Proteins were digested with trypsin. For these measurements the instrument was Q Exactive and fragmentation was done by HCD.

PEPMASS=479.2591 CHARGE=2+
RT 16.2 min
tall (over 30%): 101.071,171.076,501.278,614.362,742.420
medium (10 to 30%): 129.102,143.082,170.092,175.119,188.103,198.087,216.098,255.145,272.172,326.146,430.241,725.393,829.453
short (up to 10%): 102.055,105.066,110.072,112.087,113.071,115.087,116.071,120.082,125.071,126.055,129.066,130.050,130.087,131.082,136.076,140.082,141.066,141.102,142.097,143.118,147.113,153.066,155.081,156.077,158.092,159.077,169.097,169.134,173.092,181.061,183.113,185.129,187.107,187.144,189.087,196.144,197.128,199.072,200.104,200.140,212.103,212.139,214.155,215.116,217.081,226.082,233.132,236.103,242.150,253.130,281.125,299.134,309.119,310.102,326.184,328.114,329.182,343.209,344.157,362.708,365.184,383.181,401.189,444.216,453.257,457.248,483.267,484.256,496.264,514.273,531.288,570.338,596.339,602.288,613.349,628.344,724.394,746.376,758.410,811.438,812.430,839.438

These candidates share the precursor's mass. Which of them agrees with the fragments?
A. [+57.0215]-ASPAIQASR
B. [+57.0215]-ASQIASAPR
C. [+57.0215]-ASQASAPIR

Answer: B ([+57.0215]-ASQIASAPR). The matched b and y ions number 5 for A, 11 for B and 7 for C.

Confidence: 90%
Ion assignments: a1 (101.07) | y5 (501.28) | y6 (614.36) | y7 (742.42) | y2-NH3 (255.15) | y4 (430.24) | y8 (829.45) | b2 (216.10) | b3-H2O (326.15) | b2-H2O (198.09) | y2 (272.17) | y1 (175.12) | a2 (188.10) | y7-NH3 (725.39) | b3 (344.16) | y7-H2O(2+) (362.71) | y3 (343.21) | internal QI-CO (214.16) | y8-NH3 (812.43) | y3-NH3 (326.18) | y1-NH3 (158.09) | internal AS (159.08) | y8-H2O (811.44) | internal AS-CO (131.08) | internal QI (242.15) | internal AP-CO (141.10) | immonium R-NH3 (112.09) | y5-NH3 (484.26) | y5-H2O (483.27) | b1 (129.07) | internal AP (169.10) | internal IA (185.13) | internal AS-H2O (141.07) | internal SQI (329.18)